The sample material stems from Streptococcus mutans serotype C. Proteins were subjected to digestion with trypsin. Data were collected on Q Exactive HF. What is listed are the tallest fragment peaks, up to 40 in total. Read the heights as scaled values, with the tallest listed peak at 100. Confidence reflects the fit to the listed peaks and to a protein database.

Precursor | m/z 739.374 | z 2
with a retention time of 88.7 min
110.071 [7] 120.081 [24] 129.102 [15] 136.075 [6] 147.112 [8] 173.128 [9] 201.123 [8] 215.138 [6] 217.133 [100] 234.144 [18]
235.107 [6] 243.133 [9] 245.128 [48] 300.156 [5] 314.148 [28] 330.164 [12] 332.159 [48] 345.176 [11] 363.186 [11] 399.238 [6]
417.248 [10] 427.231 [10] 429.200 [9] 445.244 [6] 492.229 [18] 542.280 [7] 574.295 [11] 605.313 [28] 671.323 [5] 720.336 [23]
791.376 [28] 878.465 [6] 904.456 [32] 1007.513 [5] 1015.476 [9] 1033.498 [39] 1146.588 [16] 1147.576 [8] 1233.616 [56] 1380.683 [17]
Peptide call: PFSIELADLEESK (0.99)
Modifications: none | Formula: C66H104N14O24 | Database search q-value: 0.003 | Protein match: Phosphoglucomutase (IGS65_002860, A0AAX1K4R5) | Location: 181-193
Labelled peaks:
imm F: 120.081
y1-H2O: 129.102
y1: 147.112
int(SI-CO): 173.128
int(SI): 201.123
int(IE-CO): 215.138
a2: 217.133
y2: 234.144
int(FS): 235.107
int(IE): 243.133
b2: 245.128
int(LAD): 300.156
b3-H2O: 314.148
int(SIE): 330.164
b3: 332.159
y3-H2O: 345.176
y3: 363.186
a4: 417.248
b4-H2O: 427.231
int(ELAD): 429.200
b4: 445.244
y4: 492.229
y5: 605.313
y6: 720.336
y7: 791.376
y8: 904.456
y9: 1033.498
y10: 1146.588
y11: 1233.616
y12: 1380.683